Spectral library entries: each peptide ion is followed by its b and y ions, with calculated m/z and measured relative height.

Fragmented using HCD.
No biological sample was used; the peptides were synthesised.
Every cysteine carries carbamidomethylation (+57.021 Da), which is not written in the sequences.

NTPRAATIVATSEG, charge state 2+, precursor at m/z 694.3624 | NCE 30
205.0819 15 y(2)
216.0979 16 b(2)
292.1139 36 y(3)
393.1616 21 y(4)
413.2325 36 b(8) 2+
462.7667 71 b(9) 2+
464.1987 9 y(5)
498.2853 40 b(10) 2+
548.8091 12 b(11) 2+
563.2672 6 y(6)
611.3260 7 b(6)
676.3512 10 y(7)
712.3737 18 b(7)
825.4577 97 b(8)
924.5261 100 b(9)
995.5632 83 b(10)
1096.6110 45 b(11)
1172.6270 14 y(12)
1183.6429 14 b(12)

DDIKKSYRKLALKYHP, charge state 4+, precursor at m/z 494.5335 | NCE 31
116.0706 85 y(1)
231.0612 11 b(2)
253.1295 5 y(2)
329.1896 2 y(5) 2+
416.1928 7 y(3)
421.2502 2 y(7) 2+
440.2541 3 b(11) 3+
459.2664 5 y(11) 3+
477.9488 9 b(12) 3+
501.9647 8 y(12) 3+
503.7694 2 b(8) 2+
520.6471 6 b(13) 3+
544.6630 36 y(13) 3+
567.8170 2 b(9) 2+
582.3577 25 y(14) 3+
620.7000 100 y(15) 3+
624.3589 6 b(10) 2+
644.8799 2 y(10) 2+
657.3719 4 y(5)
659.8775 7 b(11) 2+
688.3959 6 y(11) 2+
716.4196 5 b(12) 2+
752.4434 7 y(12) 2+
780.4670 3 b(13) 2+
816.4908 3 y(13) 2+
861.9987 4 b(14) 2+

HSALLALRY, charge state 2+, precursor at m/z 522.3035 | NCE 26
225.0982 5 b(2)
409.2194 1 b(4)
431.7665 2 b(8) 2+
522.3035 100 y(4)
635.3875 2 y(5)
748.4716 2 y(6)
819.5087 7 y(7)
906.5407 8 y(8)

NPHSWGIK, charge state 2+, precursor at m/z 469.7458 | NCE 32
147.1128 39 y(1)
212.1030 3 b(2)
260.1969 5 y(2)
317.2183 8 y(3)
349.1619 3 b(3)
364.1979 100 y(6) 2+
412.7243 35 y(7) 2+
503.2976 10 y(4)
590.3297 47 y(5)
679.2947 5 b(6)
727.3886 27 y(6)
792.3787 2 b(7)
824.4413 3 y(7)

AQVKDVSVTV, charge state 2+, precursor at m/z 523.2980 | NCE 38
118.0863 35 y(1)
200.1030 65 b(2)
219.1339 100 y(2)
299.1714 19 b(3)
427.2664 2 b(4)
464.7585 1 b(9) 2+
542.2933 20 b(5)
641.3617 13 b(6)
728.3937 18 b(7)
747.4247 2 y(7)
827.4622 4 b(8)

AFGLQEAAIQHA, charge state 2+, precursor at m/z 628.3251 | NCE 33
219.1128 47 b(2)
227.1139 67 y(2)
276.1343 100 b(3)
305.6690 2 y(6) 2+
355.1725 28 y(3)
389.2183 7 b(4)
434.2196 4 y(8) 2+
468.2565 28 y(4)
490.7616 1 y(9) 2+
517.2769 2 b(5)
539.2936 26 y(5)
592.8066 2 y(11) 2+
610.3307 36 y(6)
646.3195 2 b(6)
717.3566 3 b(7)
739.3734 31 y(7)
788.3937 2 b(8)
867.4319 21 y(8)
980.5160 5 y(9)
1037.5375 19 y(10)

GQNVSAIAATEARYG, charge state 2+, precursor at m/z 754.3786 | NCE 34
186.0873 48 b(2)
300.1302 47 b(3)
395.2037 4 y(3)
399.1987 11 b(4)
466.2408 28 y(4)
595.2834 7 y(5)
696.3311 16 y(6)
767.3682 32 y(7)
838.4053 67 y(8)
951.4894 35 y(9)
1022.5266 32 y(10)
1109.5586 100 y(11)
1208.6270 11 y(12)
1322.6699 14 y(13)

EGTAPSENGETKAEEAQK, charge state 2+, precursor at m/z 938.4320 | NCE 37
147.1128 50 y(1)
187.0713 36 b(2)
275.1714 27 y(2)
288.1190 100 b(3)
346.2085 36 y(3)
475.2511 46 y(4)
604.2937 41 y(5)
675.3308 46 y(6)
710.8312 23 y(13) 2+
759.3575 54 y(14) 2+
803.4258 30 y(7)
904.4734 54 y(8)
1090.5375 48 y(10)
1420.6550 32 y(13)
1517.7078 59 y(14)